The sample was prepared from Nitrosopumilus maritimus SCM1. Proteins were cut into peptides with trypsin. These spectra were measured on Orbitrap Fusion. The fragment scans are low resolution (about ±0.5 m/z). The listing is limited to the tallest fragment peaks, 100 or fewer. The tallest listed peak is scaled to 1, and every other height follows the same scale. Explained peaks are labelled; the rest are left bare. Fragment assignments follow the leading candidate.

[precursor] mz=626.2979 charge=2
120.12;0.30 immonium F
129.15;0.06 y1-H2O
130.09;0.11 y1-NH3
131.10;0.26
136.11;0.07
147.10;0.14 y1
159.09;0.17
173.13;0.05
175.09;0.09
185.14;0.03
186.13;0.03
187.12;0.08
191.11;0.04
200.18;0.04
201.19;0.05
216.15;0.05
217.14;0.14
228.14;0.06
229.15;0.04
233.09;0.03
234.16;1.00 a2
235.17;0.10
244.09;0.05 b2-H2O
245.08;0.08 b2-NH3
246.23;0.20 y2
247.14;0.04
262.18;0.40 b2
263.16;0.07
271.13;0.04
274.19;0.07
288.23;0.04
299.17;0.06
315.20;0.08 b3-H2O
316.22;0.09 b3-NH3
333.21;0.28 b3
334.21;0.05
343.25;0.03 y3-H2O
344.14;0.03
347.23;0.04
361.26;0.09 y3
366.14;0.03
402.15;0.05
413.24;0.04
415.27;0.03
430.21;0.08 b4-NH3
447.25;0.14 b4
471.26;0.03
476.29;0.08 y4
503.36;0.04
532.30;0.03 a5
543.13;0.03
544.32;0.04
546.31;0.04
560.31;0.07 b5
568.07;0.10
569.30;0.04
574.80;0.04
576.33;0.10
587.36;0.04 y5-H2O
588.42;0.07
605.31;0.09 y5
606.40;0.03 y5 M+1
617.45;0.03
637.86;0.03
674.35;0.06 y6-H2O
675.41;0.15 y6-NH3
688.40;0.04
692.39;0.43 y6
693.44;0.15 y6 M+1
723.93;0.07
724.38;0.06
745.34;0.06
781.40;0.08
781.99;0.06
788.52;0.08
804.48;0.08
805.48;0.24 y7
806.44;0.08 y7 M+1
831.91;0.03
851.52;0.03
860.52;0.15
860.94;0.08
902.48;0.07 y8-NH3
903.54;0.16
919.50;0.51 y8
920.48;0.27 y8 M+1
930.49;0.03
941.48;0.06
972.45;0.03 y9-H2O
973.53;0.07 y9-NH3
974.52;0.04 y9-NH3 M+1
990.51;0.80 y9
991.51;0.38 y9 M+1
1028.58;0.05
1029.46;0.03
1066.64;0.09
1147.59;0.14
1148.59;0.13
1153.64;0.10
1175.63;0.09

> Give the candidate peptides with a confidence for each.
#1 NFANLSEDDVK	0.99

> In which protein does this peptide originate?
3-hydroxy-3-methylglutaryl coenzyme A reductase (Nmar_1560, A9A5X8), residues 23 to 33.